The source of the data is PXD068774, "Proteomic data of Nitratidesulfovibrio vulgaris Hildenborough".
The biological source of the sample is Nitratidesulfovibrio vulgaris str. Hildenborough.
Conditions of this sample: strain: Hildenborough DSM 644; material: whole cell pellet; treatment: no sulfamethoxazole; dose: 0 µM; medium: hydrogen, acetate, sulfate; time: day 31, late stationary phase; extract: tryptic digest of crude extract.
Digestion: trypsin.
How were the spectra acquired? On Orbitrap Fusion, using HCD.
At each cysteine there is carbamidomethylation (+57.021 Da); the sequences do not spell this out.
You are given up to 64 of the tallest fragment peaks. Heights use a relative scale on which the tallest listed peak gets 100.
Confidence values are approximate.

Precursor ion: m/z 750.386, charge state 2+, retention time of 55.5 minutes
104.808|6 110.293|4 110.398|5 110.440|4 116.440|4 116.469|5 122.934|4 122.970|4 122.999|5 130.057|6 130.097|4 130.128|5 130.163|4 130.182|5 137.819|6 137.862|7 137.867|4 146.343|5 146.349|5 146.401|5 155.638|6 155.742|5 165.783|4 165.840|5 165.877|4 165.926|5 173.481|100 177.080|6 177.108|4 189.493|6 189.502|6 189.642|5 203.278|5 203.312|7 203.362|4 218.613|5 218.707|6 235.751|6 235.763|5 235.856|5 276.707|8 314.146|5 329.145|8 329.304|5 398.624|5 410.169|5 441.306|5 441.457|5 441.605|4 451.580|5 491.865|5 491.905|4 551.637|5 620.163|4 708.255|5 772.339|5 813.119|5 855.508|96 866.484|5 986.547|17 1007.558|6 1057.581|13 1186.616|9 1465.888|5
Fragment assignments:
855.51  y(9)
986.55  y(10)
1057.58  y(11)
1186.62  y(12)
314.15  b(3)
329.15  internal AQE
Candidate: NAQEAMPGGGVLTVR - 0.90
Modifications: none | Chemical formula: C62H106N20O21S | Theoretical neutral mass: 1498.7562 Da | Bond coverage: 4 of 14 | Source protein: histidine kinase (DVU_3152, Q726F6) | Precursor neutral mass: 1498.757 Da | Order taken from the database: N1-Q3, P7-R15